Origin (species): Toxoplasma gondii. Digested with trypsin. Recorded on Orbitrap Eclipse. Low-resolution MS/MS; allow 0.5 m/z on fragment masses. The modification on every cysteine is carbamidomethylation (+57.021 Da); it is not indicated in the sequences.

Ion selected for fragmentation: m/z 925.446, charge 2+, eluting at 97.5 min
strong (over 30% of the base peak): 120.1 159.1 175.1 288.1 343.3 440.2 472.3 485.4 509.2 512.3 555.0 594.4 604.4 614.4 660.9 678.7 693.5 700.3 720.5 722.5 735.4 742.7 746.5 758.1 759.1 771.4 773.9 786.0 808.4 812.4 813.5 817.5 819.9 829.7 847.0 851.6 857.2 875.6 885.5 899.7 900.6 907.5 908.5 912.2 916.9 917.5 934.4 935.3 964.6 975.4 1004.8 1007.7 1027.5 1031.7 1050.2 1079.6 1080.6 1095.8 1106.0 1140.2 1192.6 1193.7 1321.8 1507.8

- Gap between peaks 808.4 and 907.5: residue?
  Observed difference: 99.1. Matching residue: valine (V). Residue mass: 99.1.

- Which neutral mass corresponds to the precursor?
  Subtract 1.00728 from the m/z and multiply the result by 2: 1848.877 Da.

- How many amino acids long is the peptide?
  16 residues in total.

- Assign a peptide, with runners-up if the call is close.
  QTIADELGDVDEIFER (secure, 98%)

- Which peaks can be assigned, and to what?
  120.1 is Imm-F, 175.1 is y1+, 343.3 is b3+, 693.5 is y5+, 771.4 is b7+, 808.4 is y6+, 907.5 is y7+, 1079.6 is y9+, 1080.6 is y9+ isotope, 1192.6 is y10+, 1321.8 is y11+, 1507.8 is y13+